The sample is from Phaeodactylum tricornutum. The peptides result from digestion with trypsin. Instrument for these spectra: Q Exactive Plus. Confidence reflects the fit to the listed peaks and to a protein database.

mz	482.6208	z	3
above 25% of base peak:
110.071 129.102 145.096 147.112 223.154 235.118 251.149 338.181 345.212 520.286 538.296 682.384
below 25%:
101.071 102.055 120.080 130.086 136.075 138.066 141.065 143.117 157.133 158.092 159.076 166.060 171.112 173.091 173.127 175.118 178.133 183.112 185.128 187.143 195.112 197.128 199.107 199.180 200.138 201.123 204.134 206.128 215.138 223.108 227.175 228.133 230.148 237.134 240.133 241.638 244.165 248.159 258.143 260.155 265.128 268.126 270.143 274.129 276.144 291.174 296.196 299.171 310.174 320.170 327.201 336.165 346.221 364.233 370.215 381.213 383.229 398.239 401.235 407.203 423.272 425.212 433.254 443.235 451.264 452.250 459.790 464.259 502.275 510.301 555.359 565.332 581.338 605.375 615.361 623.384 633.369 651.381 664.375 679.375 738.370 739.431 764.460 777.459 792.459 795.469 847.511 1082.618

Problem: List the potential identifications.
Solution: HLISSLLTVHPTK, probability 99%

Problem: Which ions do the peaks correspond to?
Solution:
- y1, 147.112
- y2, 248.159
- y3, 345.212
- y4 2+, 241.638
- y5, 581.338
- y5 2+, 291.174
- y6, 682.384
- y7, 795.469
- y7 2+, 398.239
- y10, 1082.618
- b2, 251.149
- b3, 364.233
- b4, 451.264
- b5, 538.296
- b6, 651.381
- b7, 764.460
- b8 2+, 433.254
- y1-H2O, 129.102
- y1-NH3, 130.086
- y2-H2O, 230.148
- y3-H2O, 327.201
- y4-H2O, 464.259
- y6-H2O, 664.375
- y7-H2O, 777.459
- b3-H2O, 346.221
- b5-H2O, 520.286
- b6-H2O, 633.369
- a2, 223.154
- a4, 423.272
- a5, 510.301
- a6, 623.384
- PT-CO internal, 171.112
- IS-CO internal, 173.127
- IS-H2O internal, 183.112
- LT-CO internal, 187.143
- LT-H2O internal, 197.128
- PT internal, 199.107
- LI-CO internal, 199.180
- IS internal, 201.123
- LT internal, 215.138
- LI internal, 227.175
- HP internal, 235.118
- VH internal, 237.134
- TVH-H2O internal, 320.170
- HPT internal, 336.165
- TVH internal, 338.181
- LISS internal, 401.235
- Imm-H, 110.071
Probably mixed in: TALNLAAYK [z=2] - b2 173.091, y2 310.174, y3 381.213, y4 452.250, y5 565.332, y6 679.375, y7 792.459